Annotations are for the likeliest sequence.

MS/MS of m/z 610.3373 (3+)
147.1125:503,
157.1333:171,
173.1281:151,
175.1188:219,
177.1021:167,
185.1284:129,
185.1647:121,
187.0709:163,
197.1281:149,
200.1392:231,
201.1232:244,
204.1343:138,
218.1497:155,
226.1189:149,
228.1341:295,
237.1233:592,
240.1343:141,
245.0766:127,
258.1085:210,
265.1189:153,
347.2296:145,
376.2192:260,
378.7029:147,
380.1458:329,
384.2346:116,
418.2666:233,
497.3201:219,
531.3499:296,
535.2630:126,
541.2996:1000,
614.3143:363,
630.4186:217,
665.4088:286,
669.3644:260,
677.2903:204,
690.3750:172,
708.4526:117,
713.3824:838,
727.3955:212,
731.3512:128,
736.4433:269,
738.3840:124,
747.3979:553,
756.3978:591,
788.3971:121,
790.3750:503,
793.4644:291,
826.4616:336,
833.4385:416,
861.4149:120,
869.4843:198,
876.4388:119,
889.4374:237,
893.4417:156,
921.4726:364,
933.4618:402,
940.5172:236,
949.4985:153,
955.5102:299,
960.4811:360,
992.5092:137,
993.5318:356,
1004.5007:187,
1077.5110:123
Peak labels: [(147.11, "y1+"), (200.14, "a2+"), (201.12, "y4-NH3++"), (228.13, "b2+"), (240.13, "PAA internal"), (347.23, "y3+"), (384.23, "b3+"), (418.27, "y4+"), (497.32, "b4+"), (531.35, "y5+"), (630.42, "y6+"), (665.41, "b6+"), (708.45, "a7+"), (736.44, "b7+"), (793.46, "b8+"), (833.44, "b17-NH3++"), (949.50, "y9+")]
Putative peptide: LNRLPAAGSGDM(ox)VLATVK
Estimated confidence: 99%
Mods: oxidation on M12; Formula: C78H137N23O25S; Calculated monoisotopic mass: 1827.9877 Da; Precursor mass error: +1.3 ppm; Explained intensity: 25%; Bond coverage: 12 of 17; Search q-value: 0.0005; Observed mass: 1827.990 Da

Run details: Digestion protease: trypsin. Data were collected on Orbitrap Fusion Lumos.